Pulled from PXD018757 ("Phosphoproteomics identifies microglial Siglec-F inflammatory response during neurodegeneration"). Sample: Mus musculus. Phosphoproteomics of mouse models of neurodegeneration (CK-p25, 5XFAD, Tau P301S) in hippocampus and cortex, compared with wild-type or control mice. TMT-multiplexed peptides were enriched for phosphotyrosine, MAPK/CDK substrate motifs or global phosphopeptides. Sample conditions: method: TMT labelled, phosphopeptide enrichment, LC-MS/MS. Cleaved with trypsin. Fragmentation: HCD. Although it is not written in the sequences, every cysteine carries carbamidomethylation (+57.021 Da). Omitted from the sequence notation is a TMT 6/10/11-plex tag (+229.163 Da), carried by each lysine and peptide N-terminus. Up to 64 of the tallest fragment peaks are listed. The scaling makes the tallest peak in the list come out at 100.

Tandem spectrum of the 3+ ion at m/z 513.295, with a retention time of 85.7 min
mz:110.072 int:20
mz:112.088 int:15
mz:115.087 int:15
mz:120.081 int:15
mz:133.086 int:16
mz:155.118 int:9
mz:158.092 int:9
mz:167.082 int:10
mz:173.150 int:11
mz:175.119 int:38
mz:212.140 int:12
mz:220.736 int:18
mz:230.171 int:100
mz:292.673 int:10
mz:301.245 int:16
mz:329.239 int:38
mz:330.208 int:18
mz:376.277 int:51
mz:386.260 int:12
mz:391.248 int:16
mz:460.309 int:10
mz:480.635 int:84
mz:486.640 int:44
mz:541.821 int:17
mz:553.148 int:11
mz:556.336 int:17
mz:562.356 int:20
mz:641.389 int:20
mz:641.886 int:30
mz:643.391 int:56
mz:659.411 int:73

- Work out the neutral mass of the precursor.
  In daltons, 1536.863, from (m/z − 1.00728) × 3.

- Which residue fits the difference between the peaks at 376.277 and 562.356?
  The residue matching the gap of 186.079 is tryptophan (W), residue mass 186.079.

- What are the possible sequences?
  VGGS[+79.9663]IRPWK (confident, 99%)

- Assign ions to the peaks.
  y1 (376.277) | y2 (562.356) | y3 (659.411) | y3++ (330.208) | b1 (329.239) | b2 (386.260) | y8-H3PO4++ (556.336) | b6-H3PO4++ (391.248) | a1 (301.245) | precursor-H3PO4+++ (480.635) | immonium R-NH3 (112.088) | cleaved tag (230.171)